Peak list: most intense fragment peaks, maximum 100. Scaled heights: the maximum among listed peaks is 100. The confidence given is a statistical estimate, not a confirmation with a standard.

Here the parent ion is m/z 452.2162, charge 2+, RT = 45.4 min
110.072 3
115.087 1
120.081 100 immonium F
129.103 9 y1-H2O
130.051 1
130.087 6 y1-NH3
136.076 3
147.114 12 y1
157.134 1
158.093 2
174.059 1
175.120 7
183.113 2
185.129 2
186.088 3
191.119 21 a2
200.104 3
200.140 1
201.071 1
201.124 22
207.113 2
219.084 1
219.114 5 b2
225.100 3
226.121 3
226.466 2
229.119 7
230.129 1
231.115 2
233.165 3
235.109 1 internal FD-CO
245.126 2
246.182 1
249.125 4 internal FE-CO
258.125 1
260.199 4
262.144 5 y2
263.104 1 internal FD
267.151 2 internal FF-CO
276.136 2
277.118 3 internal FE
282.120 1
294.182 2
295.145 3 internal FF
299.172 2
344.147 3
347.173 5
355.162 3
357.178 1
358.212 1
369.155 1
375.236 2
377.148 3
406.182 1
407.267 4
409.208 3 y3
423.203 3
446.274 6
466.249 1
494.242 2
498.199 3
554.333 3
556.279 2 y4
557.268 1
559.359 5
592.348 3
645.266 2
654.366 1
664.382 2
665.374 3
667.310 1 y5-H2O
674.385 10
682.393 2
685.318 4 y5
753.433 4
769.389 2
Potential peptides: {"AFEFFDK": "98%"}
Mods: none; Molecular formula: C45H58N8O12; Mass error: +0.5 ppm; Intensity explained: 52%; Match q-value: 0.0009; Residues the ladder does not order: A1-F2

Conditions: The proteins underwent trypsin digestion. Fragmentation: HCD.